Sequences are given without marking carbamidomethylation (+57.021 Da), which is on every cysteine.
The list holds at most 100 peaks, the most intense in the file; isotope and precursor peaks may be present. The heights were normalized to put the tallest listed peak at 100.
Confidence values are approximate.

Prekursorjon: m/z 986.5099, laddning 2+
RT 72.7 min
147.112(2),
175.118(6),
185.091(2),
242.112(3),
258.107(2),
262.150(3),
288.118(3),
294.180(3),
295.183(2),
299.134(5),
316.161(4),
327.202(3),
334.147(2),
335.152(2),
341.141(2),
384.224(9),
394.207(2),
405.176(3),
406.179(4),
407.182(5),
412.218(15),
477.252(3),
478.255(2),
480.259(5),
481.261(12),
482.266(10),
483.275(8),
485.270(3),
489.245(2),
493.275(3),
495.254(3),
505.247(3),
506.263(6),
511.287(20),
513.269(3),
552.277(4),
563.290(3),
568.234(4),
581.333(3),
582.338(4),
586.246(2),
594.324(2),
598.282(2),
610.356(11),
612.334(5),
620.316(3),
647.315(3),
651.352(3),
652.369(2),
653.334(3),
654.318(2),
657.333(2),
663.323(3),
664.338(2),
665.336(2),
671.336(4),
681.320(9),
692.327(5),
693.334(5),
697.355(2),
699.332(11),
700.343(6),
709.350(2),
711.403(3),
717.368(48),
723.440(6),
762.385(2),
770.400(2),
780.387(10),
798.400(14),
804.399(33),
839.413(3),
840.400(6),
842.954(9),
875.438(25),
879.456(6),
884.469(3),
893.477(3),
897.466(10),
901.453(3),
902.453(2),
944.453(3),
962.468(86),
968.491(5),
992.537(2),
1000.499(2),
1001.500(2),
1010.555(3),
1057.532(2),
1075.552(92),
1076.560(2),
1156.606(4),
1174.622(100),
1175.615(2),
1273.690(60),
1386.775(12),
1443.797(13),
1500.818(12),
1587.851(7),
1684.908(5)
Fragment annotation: y1 175.118 | y5 563.290 | y6 620.316 | y7 717.368 | y8 804.399 | y9 875.438 | y10 962.468 | y11 1075.552 | y12 1174.622 | y13 1273.690 | y14 1386.775 | y15 1443.797 | y16 1500.818 | y17 1587.851 | y18 1684.908 | y18 2+ 842.954 | y19 2+ 893.477 | b3 288.118 | b7 586.246 | b8 699.332 | b9 798.400 | b10 897.466 | b11 1010.555 | y4-NH3 489.245 | y10-H2O 944.453 | y12-H2O 1156.606 | y19-H2O 2+ 884.469 | b7-H2O 568.234 | b8-H2O 681.320 | b9-H2O 780.387 | b10-H2O 879.456 | b11-H2O 992.537 | a8 671.336 | a9 770.400 | internal-PS 185.091 | internal-PSG 242.112 | internal-PSGG 299.134 | internal-GGLV 327.202 | internal-PSGGL 412.218 | internal-PSGGLV 511.287 | y11 13C 1076.560 | y12 13C 1175.615
Candidate: ADTPSGGLVVISASPGGPAYR - 0.99
Cleavages seen: 16 of 20
Source protein: C-terminal processing peptidase (KIW84_063777, A0A9D4WAS5)
Order not shown by the fragments: A1-D2, G17-Y20

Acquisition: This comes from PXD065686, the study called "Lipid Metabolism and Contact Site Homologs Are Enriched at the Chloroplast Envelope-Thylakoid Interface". Sample source (organism): Lathyrus oleraceus. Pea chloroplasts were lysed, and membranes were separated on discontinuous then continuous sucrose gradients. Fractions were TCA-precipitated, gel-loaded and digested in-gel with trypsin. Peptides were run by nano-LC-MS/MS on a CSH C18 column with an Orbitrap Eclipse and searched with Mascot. Recorded for this sample: material: chloroplast membrane fraction; extract: sucrose gradient membrane fraction, in-gel tryptic digest. For digestion, trypsin was used. Analysis was carried out on Orbitrap Eclipse.